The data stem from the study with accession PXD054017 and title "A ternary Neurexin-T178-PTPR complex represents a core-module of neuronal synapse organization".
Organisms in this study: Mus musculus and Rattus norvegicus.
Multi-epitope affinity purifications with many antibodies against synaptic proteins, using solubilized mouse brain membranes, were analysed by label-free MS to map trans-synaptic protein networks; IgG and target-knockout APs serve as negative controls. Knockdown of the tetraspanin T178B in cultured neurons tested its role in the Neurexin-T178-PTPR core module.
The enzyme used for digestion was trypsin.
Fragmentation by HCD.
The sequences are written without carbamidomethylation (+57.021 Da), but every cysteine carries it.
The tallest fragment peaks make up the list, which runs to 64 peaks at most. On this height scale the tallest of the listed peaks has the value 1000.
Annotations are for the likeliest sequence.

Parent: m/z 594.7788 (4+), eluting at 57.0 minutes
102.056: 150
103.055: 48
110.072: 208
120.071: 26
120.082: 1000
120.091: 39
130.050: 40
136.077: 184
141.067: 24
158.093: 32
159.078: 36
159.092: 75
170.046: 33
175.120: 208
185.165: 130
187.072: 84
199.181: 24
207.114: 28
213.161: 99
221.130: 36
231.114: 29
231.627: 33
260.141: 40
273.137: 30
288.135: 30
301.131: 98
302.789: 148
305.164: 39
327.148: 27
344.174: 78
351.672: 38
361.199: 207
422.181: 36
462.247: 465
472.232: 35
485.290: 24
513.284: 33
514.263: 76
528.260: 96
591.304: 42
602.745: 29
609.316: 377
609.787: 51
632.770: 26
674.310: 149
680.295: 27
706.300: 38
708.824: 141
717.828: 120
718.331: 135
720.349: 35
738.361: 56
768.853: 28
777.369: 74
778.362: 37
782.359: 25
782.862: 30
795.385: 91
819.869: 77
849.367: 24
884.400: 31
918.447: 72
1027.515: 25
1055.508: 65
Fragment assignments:
175.120: y1 +R
361.199: y2 +W
462.247: y3 +T
231.627: y3 2+
609.316: y4 +F
305.164: y4 2+
738.361: y5 +E
795.385: y6 +G
213.161: b2 +VL
513.284: b4 +YH
918.447: b7 +YNQ
1055.508: b8 +H
528.260: b8 2+
609.787: b9 2+ +Y
674.310: b10 2+ +E
717.828: b11 2+ +S
819.869: b13 2+ +FG
884.400: b14 2+ +E
158.093: y1-NH3
344.174: y2-NH3
591.304: y4-H2O
720.349: y5-H2O
777.369: y6-H2O
778.362: y6-NH3
708.824: b11-H2O 2+
782.359: b12-H2O 2+
185.165: a2
485.290: a4
1027.515: a8
159.078: internal-GE-CO
187.072: internal-GE
260.141: internal-TW-CO
273.137: internal-YH-CO
288.135: internal-TW
301.131: internal-YH
102.056: imm E
110.072: imm H
120.082: imm F
136.077: imm Y
159.092: imm W
718.331: b11 2+ iso1
782.862: b12-H2O 2+ iso1
Proposed sequence: VLYHYNQHYESFGEFTWR
Estimated probability: 0.99
Formula: C113H146N28O30 | Bond coverage: 13 of 17 | Measured neutral mass: 2375.086 Da | Order taken from the database: V1-L2, Y3-H4, Y5-Q7